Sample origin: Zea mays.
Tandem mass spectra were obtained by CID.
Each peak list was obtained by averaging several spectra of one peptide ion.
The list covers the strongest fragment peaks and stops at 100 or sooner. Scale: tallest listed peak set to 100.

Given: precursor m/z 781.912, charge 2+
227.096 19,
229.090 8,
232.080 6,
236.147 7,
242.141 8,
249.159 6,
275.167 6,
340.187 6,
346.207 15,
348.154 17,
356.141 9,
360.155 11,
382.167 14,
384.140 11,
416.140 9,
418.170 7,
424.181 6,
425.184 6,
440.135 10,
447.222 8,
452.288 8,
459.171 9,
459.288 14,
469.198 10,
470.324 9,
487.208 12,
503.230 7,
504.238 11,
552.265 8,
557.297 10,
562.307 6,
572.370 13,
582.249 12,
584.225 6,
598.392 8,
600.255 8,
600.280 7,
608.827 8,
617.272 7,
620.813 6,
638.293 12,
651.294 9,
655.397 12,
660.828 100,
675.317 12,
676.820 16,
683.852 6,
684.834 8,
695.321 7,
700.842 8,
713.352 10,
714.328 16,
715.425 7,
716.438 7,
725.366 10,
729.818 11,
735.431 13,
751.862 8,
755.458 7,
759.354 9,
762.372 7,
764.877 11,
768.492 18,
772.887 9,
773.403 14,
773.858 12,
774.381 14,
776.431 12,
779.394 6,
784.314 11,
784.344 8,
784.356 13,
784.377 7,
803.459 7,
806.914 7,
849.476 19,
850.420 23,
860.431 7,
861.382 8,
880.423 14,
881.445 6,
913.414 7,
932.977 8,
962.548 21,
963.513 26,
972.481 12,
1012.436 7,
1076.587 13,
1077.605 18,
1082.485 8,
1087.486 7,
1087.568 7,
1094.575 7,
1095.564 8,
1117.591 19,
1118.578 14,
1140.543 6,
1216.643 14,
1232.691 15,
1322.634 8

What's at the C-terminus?
K (lysine).

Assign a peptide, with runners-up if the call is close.
1. GGESGVNLNYLLAQK | high, 99%

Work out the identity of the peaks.
275.167: y(2)
346.207: y(3)
459.288: y(4)
469.198: b(6)-18
487.208: b(6)
572.370: y(5)
584.225: b(7)-17
714.328: b(8)
735.431: y(6)
772.887: precursor-18(2+)
773.403: precursor-17(2+)
849.476: y(7)
962.548: y(8)
1076.587: y(9)
1077.605: y(9) iso1
1087.486: b(11)-17
1232.691: y(11)

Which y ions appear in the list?
y2, y3, y4, y5, y6, y7, y8, y9 and y11.

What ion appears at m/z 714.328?
The signal at m/z 714.328 is annotated b(8): the first 8 residues (GGESGVNL), charge 1+.

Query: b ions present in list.
b6 and b8.